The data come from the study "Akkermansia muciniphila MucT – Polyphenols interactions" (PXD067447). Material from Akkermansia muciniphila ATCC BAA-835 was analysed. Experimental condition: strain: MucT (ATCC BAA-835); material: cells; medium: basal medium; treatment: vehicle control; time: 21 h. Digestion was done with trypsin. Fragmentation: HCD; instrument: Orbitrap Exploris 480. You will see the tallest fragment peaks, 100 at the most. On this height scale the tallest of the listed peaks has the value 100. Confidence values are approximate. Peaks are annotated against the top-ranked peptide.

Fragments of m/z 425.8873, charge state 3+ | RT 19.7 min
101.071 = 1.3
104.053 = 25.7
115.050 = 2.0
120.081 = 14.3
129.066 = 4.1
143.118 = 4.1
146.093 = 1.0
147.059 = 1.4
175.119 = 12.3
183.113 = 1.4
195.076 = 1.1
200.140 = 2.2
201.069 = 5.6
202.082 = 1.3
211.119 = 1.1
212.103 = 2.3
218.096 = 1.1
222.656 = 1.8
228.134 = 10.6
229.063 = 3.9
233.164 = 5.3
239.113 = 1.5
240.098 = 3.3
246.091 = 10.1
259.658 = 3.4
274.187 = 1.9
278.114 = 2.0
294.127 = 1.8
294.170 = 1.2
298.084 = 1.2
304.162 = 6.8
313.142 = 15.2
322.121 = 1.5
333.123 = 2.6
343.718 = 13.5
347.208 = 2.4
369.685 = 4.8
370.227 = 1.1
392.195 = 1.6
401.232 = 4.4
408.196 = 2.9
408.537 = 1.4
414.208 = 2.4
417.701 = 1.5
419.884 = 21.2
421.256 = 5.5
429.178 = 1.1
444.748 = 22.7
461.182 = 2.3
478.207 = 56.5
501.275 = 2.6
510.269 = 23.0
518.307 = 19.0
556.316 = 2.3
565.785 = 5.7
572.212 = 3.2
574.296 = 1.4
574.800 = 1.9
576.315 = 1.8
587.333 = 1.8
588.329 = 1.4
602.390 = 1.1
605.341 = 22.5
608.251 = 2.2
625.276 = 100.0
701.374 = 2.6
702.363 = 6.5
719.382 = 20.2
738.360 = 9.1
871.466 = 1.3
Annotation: y1+ (175.119), y3++ (222.656), y5++ (343.718), y6++ (401.232), y7++ (444.748), y8++ (510.269), y9++ (574.296), y4-NH3+ (556.316), y7-NH3+ (871.466), y9-NH3++ (565.785), b2-H2O+ (239.113), b2-NH3+ (240.098), b5-H2O+ (572.212), a1+ (101.071), precursor-H2O+++ (419.884), immonium M (104.053), y9++ isotope (574.800)
Assignment: QQMSDLERLR (confidence 99%)
Modifications: none
Chemical formula: C51H90N18O18S
Mass error: -0.0 ppm
Intensity explained: 28%
Bonds covered: 7 of 9
Protein: Threonine--tRNA ligase (thrS, B2UMJ4)
Organism: Akkermansia muciniphila
Observed mass: 1274.640 Da
Stretches of unproven order: L6-E7, R8-L9